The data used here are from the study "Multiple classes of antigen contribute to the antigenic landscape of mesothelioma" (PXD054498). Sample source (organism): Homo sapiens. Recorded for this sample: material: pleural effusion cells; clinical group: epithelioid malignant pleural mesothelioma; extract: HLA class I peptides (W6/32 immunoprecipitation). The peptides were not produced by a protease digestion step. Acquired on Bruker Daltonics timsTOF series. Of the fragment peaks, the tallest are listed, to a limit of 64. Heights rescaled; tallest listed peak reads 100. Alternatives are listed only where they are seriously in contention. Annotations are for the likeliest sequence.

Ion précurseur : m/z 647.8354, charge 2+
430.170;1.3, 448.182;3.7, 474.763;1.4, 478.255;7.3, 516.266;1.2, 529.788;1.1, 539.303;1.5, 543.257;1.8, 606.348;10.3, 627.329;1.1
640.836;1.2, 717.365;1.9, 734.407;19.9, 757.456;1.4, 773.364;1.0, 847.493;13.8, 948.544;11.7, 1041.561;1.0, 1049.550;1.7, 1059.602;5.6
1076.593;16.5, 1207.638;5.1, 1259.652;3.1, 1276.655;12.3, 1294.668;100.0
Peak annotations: b_4-H2O 430.170; b_4 448.182; y_8 2+ 474.763; y_4 478.255; y_9-H2O 2+ 529.788; b_5-H2O 543.257; y_5 606.348; y_6 734.407; y_7 847.493; y_8 948.544; y_9 1076.593; y_10 1207.638; p 1294.668
Top candidate: SMQTIQKTTTR
Chance of being right: 99%
Other possibilities: -
PTMs: none | Formula: C52H95N17O19S | Theoretical neutral mass: 1293.6711 Da | Precursor mass error: -11.5 ppm | Matched intensity: 86% | Backbone bonds with an ion: 7 of 10 | Taxon: Homo sapiens